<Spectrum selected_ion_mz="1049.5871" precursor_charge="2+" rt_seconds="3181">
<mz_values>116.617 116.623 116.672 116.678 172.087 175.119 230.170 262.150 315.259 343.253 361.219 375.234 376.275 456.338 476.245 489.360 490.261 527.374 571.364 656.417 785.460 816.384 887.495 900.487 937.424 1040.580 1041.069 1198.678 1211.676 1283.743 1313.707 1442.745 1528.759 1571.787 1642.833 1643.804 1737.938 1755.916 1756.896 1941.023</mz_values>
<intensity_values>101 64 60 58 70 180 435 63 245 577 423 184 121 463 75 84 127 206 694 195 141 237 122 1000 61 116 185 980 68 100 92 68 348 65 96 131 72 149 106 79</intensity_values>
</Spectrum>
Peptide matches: {"[TMT6plex]-ILAEEDPTIGQLIDVSR": "99%"}
Molecular formula: C89[13C]4H157N22[15N]O31
Theoretical neutral mass: 2097.1520 Da
Share of listed intensity explained: 70%
Cleavages seen: 11 of 16
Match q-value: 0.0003
Protein match: DNA polymerase III subunit alpha (dnaE, A0A6M4XA19)
Protein positions: 483-499
Organism: Oceanidesulfovibrio marinus
Neutral mass: 2097.160 Da
Ion assignments: 175.12 -> y1 | 262.15 -> y2 | 361.22 -> y3 | 476.25 -> y4 | 887.50 -> y8 | 1198.68 -> y11 | 1313.71 -> y12 | 1442.75 -> y13 | 1571.79 -> y14 | 1642.83 -> y15 | 1755.92 -> y16 | 343.25 -> b1 | 456.34 -> b2 | 527.37 -> b3 | 656.42 -> b4 | 785.46 -> b5 | 900.49 -> b6 | 1211.68 -> b9 | 1737.94 -> b14 | 315.26 -> a1 | 1040.58 -> precursor-H2O++ | 1041.07 -> precursor-NH3++ | 230.17 -> whole tag

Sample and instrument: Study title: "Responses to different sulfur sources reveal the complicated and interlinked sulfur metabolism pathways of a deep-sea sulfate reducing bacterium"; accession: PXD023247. Sample species: Oceanidesulfovibrio marinus. Recorded for this sample: run type: fraction series; strain: CS1; material: cells. The sample was digested using trypsin. Spectra were recorded on Q Exactive Plus using HCD fragmentation.